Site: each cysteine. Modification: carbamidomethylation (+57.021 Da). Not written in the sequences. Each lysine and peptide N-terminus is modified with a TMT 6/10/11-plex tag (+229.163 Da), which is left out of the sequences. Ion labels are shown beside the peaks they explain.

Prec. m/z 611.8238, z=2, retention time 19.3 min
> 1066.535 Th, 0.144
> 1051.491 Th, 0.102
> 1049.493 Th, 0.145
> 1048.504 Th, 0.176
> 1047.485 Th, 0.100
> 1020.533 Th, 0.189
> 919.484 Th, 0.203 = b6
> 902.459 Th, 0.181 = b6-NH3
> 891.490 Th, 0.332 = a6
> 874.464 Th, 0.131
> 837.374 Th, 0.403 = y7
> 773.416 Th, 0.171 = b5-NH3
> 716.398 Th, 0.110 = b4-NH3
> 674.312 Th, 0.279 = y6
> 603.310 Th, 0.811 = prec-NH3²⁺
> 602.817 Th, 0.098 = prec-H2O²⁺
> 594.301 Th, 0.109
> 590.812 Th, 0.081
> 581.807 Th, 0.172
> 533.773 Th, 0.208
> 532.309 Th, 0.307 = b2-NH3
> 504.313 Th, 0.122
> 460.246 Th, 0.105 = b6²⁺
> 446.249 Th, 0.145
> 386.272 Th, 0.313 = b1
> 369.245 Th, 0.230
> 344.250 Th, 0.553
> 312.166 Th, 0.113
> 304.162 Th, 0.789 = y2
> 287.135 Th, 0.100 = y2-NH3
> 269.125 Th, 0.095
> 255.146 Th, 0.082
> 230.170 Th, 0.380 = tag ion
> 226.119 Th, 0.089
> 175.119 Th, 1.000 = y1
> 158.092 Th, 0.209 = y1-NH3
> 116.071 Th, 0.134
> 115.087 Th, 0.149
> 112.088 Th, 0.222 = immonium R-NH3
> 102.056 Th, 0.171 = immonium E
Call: RYPSGEER (98%)
Elemental formula: C49[13C]4H84N15[15N]O17 | Precursor mass error: +2.1 ppm | Explained intensity: 65% | Backbone bonds with an ion: 4 of 7 | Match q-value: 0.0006

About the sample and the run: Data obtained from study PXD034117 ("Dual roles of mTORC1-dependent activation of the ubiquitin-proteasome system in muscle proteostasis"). The biological source of the sample is Mus musculus. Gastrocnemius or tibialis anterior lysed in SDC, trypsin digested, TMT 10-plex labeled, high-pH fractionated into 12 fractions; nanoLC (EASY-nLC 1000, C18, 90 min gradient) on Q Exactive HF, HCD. The sample: material: skeletal muscle. The enzyme used for digestion was trypsin. Mass spectrometer: Q Exactive HF.